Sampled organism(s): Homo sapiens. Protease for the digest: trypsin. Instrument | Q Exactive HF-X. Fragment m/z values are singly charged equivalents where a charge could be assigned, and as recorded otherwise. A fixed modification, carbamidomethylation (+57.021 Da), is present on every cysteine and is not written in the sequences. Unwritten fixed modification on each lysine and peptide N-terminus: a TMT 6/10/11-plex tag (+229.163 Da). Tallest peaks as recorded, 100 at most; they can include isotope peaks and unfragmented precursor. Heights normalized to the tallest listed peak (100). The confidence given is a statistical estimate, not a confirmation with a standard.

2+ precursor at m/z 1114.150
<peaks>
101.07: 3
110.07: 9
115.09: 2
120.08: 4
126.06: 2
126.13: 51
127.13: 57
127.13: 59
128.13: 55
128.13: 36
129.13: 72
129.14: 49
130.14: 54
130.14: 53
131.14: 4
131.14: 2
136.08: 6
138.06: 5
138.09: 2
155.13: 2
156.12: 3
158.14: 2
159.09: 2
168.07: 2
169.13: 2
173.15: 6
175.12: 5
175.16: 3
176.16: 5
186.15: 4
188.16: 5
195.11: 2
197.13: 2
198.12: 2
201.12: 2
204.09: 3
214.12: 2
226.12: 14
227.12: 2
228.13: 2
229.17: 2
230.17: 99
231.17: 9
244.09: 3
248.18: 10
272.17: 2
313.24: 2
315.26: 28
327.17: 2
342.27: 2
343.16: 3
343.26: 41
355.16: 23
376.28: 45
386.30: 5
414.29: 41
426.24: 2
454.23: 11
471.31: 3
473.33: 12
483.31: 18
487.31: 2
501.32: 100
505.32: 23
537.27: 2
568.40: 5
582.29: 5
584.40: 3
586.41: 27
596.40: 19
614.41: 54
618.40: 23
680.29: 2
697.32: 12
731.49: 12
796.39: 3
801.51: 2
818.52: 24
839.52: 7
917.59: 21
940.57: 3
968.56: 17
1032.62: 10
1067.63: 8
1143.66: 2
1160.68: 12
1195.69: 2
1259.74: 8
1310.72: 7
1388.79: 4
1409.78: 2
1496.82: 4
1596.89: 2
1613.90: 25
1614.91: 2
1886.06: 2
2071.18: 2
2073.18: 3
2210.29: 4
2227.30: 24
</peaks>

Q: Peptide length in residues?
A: A total of 16 residues.

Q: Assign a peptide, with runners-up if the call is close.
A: IASLPQEVQDVSLLEK (confident)

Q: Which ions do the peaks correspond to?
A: 101.07 is Q immonium; 126.13 is reporter; 127.13 is reporter; 127.13 is reporter; 128.13 is reporter; 128.13 is reporter; 129.13 is reporter; 129.14 is reporter; 130.14 is reporter; 130.14 is reporter; 131.14 is reporter; 131.14 is reporter; 198.12 is int(PQ-CO); 201.12 is int(SL); 226.12 is int(PQ); 227.12 is int(PQ) 13C; 228.13 is int(VQ); 230.17 is cleaved tag; 231.17 is cleaved tag 13C; 244.09 is int(QD); 315.26 is a1; 343.16 is int(VQD); 343.26 is b1; 355.16 is int(PQE); 376.28 is y1; 386.30 is a2; 414.29 is b2; 426.24 is int(SLPQ); 454.23 is int(PQEV); 473.33 is a3; 483.31 is b3-H2O; 487.31 is y2-H2O; 501.32 is b3; 505.32 is y2; 582.29 is int(PQEVQ); 586.41 is a4; 596.40 is b4-H2O; 614.41 is b4; 618.40 is y3; 697.32 is int(PQEVQD); 731.49 is y4; 818.52 is y5; 839.52 is b6; 917.59 is y6; 940.57 is a7; 968.56 is b7; 1032.62 is y7; 1067.63 is b8; 1143.66 is y8-NH3; 1160.68 is y8; 1195.69 is b9; 1259.74 is y9; 1310.72 is b10; 1388.79 is y10; 1409.78 is b11; 1496.82 is b12; 1613.90 is y12; 1614.91 is y12 13C; 2227.30 is precursor

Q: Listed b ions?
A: b1, b2, b3, b4, b6, b7, b8, b9, b10, b11 and b12.